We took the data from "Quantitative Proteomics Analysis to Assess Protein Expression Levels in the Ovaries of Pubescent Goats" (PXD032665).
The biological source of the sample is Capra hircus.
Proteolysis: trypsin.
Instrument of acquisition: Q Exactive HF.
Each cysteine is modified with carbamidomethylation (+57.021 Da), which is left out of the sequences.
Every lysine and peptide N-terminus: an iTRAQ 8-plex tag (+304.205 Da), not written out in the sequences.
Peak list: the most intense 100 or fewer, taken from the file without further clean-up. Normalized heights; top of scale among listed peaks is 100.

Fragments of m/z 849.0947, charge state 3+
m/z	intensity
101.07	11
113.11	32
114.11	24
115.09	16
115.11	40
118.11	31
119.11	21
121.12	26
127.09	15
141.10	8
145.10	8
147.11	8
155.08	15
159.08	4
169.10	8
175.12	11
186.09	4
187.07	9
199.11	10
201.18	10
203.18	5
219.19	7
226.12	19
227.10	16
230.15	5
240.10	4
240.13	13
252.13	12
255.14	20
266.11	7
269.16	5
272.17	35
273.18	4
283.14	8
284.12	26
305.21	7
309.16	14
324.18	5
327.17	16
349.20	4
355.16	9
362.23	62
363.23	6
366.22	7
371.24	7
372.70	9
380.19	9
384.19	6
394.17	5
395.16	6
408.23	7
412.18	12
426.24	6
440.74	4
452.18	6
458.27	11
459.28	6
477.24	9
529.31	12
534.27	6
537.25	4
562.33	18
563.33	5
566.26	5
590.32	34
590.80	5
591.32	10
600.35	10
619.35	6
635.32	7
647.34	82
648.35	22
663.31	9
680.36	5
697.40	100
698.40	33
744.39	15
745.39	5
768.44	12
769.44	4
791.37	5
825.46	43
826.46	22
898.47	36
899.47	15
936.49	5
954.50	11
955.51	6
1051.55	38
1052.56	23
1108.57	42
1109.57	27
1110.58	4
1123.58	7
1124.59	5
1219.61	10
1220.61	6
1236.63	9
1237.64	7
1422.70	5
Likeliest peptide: GPMGPPGPQGEQGPEGAPAASVPR 99%
Mods: only the fixed ones | Molecular formula: C102[13C]7H173N32[15N]O35S | Calculated mass: 2544.2698 Da | Error: -2.9 ppm | Bond coverage: 19 of 23 | Observed mass: 2544.262 Da | Residues the ladder does not order: P2-M3, P6-G7, P8-Q9, G10-E11
Peak labels:
mz,ion
175.12,y(1)
272.17,y(2)
371.24,y(3)
458.27,y(4)
529.31,y(5)
600.35,y(6)
697.40,y(7)
349.20,y(7)²⁺
768.44,y(8)
825.46,y(9)
954.50,y(10)
1051.55,y(11)
1108.57,y(12)
1236.63,y(13)
1422.70,y(15)
362.23,b(1)
590.32,b(3)
647.34,b(4)
744.39,b(5)
898.47,b(7)
1123.58,b(9)
255.14,y(2)-NH3
936.49,y(10)-H2O
1219.61,y(13)-NH3
562.33,a(3)
619.35,a(4)
127.09,internal-GP-CO
155.08,internal-GP
159.08,internal-AS
169.10,internal-AP
186.09,internal-QG
187.07,internal-GE
199.11,internal-PE-CO
226.12,internal-PQ
227.10,internal-PE
240.13,internal-APA
252.13,internal-GPP
266.11,internal-GPE-H2O
283.14,internal-GPQ
284.12,internal-GPE
309.16,internal-GPPG
327.17,internal-PAAS
355.16,internal-PEGA
380.19,internal-PGPQ
412.18,internal-PQGE
426.24,internal-PAASV
477.24,internal-PPGPQ
534.27,internal-PPGPQG
537.25,internal-PMGPPG
566.26,internal-PGPQGE
101.07,imm(Q)
113.11,tag reporter
114.11,tag reporter
115.11,tag reporter
118.11,tag reporter
119.11,tag reporter
121.12,tag reporter
273.18,y(2)+i
363.23,b(1)+i
459.28,y(4)+i
563.33,a(3)+i
648.35,b(4)+i
698.40,y(7)+i
745.39,b(5)+i
769.44,y(8)+i
826.46,y(9)+i
899.47,b(7)+i
955.51,y(10)+i
1052.56,y(11)+i
1109.57,y(12)+i
1110.58,y(12)+2i
1124.59,b(9)+i
1220.61,y(13)-NH3+i
1237.64,y(13)+i